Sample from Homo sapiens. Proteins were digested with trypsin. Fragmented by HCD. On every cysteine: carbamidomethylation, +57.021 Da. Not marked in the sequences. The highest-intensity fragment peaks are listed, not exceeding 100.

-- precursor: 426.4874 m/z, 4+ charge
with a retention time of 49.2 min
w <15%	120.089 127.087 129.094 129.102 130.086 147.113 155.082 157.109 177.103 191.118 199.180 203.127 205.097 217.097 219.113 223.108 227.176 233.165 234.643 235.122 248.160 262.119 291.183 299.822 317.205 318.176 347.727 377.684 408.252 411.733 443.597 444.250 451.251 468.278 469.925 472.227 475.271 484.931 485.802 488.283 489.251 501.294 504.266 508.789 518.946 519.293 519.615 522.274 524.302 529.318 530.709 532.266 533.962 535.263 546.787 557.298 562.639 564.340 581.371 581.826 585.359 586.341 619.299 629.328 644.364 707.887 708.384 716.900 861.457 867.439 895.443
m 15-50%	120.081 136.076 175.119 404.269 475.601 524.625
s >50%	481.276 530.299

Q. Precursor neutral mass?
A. Mass (neutral) 1701.920 Da, computed as (m/z − 1.00728) × 4.

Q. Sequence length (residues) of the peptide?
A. It has 13 residues.

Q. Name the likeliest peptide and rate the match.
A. (carb)-AFNRNSYLILHRR, probability 99%

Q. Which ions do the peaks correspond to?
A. 175.119 -> y1 | 468.278 -> y3 | 234.643 -> y3^2 | 291.183 -> y4^2 | 347.727 -> y5^2 | 404.269 -> y6^2 | 485.802 -> y7^2 | 529.318 -> y8^2 | 586.341 -> y9^2 | 481.276 -> y11^3 | 530.299 -> y12^3 | 262.119 -> b2 | 532.266 -> b4 | 157.109 -> y1-H2O | 451.251 -> y3-NH3 | 564.340 -> y4-NH3 | 504.266 -> a4 | 199.180 -> LI-CO internal | 227.176 -> LI internal | 472.227 -> NRNS internal | 120.081 -> immonium F | 136.076 -> immonium Y

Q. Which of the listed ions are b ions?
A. b2 and b4.

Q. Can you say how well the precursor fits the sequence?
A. The theoretical m/z is 426.4867, which gives an error of +1.7 ppm.

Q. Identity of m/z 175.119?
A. The identity of the m/z 175.119 peak is y1: the last residue (R), charge 1+.

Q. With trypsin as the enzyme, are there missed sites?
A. Count: 2. Location: after R4 and R12.